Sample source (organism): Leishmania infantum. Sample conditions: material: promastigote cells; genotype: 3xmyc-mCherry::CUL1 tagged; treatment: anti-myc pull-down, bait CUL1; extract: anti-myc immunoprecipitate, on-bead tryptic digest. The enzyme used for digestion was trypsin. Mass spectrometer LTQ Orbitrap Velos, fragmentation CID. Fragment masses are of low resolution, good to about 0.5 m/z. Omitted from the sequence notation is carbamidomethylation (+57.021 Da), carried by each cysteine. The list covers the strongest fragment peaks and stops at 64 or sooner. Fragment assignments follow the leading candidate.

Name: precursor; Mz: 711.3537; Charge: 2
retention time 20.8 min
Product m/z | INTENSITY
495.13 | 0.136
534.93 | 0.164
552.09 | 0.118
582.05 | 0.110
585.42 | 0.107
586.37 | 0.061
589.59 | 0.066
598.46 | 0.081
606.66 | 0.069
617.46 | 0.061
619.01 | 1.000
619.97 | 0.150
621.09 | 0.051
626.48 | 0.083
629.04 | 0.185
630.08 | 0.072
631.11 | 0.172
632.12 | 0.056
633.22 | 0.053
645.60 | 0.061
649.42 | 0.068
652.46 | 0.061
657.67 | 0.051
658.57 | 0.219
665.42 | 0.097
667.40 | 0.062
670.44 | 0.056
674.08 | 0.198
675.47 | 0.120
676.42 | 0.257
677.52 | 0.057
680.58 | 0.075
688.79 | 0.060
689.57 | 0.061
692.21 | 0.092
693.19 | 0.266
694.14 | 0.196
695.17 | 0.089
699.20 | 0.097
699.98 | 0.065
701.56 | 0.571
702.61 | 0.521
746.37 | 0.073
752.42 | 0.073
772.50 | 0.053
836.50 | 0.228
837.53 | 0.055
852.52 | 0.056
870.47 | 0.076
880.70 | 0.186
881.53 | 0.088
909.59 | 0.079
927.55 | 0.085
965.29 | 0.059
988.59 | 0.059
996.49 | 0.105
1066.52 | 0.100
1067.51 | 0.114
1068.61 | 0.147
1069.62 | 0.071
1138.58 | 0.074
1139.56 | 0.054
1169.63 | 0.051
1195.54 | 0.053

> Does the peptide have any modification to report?
No, nothing to report.

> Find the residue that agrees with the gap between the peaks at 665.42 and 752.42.
Spacing 87.00 -> serine (S), residue mass 87.03.

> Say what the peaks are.
495.13 -> y4, 552.09 -> y5, 626.48 -> y12^2, 652.46 -> b7-18, 665.42 -> y6, 670.44 -> b7, 752.42 -> y7, 852.52 -> b9-18, 870.47 -> b9, 909.59 -> b10-18, 927.55 -> b10, 996.49 -> y9, 1067.51 -> y10, 1138.58 -> y11, 1139.56 -> y11 isotope

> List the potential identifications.
GLLAADESIGSCTK [99%]

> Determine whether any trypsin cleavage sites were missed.
Zero.

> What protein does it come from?
Fructose-bisphosphate aldolase (LINF_360018400, A0A6L0XTR4), residues 38 to 51.